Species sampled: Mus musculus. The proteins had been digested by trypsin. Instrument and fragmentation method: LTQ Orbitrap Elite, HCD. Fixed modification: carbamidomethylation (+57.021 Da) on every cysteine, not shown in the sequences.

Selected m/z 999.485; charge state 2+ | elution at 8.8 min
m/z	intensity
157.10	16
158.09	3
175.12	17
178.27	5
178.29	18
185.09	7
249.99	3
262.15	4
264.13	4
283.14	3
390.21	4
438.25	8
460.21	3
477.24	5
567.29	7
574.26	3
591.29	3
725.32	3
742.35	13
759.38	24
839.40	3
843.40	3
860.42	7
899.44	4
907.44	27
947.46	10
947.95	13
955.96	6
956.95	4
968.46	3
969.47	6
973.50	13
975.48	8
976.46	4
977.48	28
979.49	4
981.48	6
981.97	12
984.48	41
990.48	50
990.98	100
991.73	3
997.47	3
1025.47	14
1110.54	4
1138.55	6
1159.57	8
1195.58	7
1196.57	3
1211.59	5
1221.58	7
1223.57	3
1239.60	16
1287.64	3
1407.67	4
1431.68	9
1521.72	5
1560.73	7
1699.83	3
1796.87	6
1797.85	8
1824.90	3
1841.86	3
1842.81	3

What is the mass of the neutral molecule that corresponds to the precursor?
1996.955 Da, obtained as 2 × (m/z − 1.00728).

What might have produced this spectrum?
SPPREGSQGELTPANSQSR
Confidence: almost certain

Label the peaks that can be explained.
157.10: a2; 158.09: y1-17; 175.12: y1; 185.09: b2; 262.15: y2; 264.13: b3-18; 283.14: internal-PAN; 390.21: y3; 438.25: b4; 460.21: y4-17; 477.24: y4; 567.29: b5; 574.26: y5-17; 591.29: y5; 742.35: y7-17; 759.38: y7; 839.40: b8; 843.40: y8-17; 860.42: y8; 907.44: y17^2; 947.46: y18-17^2; 947.95: y18-17^2 13C; 955.96: y18^2; 973.50: y9; 990.48: prec-18^2; 990.98: prec-17^2; 997.47: a10; 1025.47: b10; 1138.55: b11; 1159.57: y11; 1221.58: b12-18; 1239.60: b12; 1287.64: y12; 1407.67: b14; 1431.68: y14; 1521.72: b15; 1560.73: y15; 1796.87: y17-17

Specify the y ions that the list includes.
y1, y2, y3, y4, y5, y7, y8, y9, y11, y12, y14, y15, y17 and y18.

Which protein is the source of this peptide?
COP9 signalosome complex subunit 1 (Gps1, Q99LD4), residues 448 to 466.

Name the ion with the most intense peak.
The ion prec-17^2 gives the peak at m/z 990.98; it corresponds to the whole peptide after loss of ammonia.